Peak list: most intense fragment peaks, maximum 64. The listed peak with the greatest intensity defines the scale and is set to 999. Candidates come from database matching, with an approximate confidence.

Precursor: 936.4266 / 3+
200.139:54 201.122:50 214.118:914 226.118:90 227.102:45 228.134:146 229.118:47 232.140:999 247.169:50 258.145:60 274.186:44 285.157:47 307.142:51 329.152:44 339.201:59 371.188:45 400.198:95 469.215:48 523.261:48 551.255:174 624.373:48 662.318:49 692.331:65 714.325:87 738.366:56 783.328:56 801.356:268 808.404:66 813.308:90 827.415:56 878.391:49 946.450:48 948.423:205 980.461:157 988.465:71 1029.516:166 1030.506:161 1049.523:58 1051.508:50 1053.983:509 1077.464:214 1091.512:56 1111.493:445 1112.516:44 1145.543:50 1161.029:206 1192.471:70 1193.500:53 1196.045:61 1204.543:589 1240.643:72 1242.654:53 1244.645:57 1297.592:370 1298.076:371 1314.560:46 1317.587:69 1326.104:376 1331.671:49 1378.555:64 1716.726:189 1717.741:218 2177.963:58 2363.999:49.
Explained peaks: [(214.118, "b2"), (226.118, "internal PQ"), (232.140, "y2"), (329.152, "y3-H2O"), (339.201, "internal PQL"), (400.198, "b3"), (469.215, "b4-H2O"), (551.255, "y5"), (714.325, "y6"), (783.328, "y7-H2O"), (801.356, "y7"), (808.404, "b14^2"), (948.423, "y8"), (980.461, "y17^2"), (1053.983, "y18^2"), (1077.464, "y9"), (1091.512, "b9"), (1111.493, "y19^2"), (1161.029, "y20^2"), (1192.471, "y10"), (1196.045, "y21-NH3^2"), (1204.543, "y21^2"), (1297.592, "y22^2"), (1317.587, "y23-NH3^2"), (1326.104, "y23^2"), (1378.555, "y12"), (1716.726, "y15"), (1717.741, "y15 isotope")]
Top candidate: (+57.02)-VGWSVDFSRPQLGEDEFSYGFDGR, probability 85%; else other, probability 15%
Formula: C126H175N33O41
Precursor mass error: -1.5 ppm
Backbone bonds with an ion: 16 of 23
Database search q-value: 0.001
Taxon: Homo sapiens
Measured neutral mass: 2806.258 Da
Order not fixed by the main ion series: S8-R9, P10-L12, G13-E14, G20-D22, G23-R24

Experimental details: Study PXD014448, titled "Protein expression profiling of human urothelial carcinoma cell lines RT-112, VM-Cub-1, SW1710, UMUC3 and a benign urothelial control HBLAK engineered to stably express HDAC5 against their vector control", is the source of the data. Species sampled: Homo sapiens. Sample conditions: strain: HBLAK; material: cultured cells; genotype: empty vector control; health: benign urothelial; medium: CnT-Prime epithelial culture medium. Enzymatic digestion was performed using trypsin. Instrument used: Q Exactive. Fragmentation used: HCD.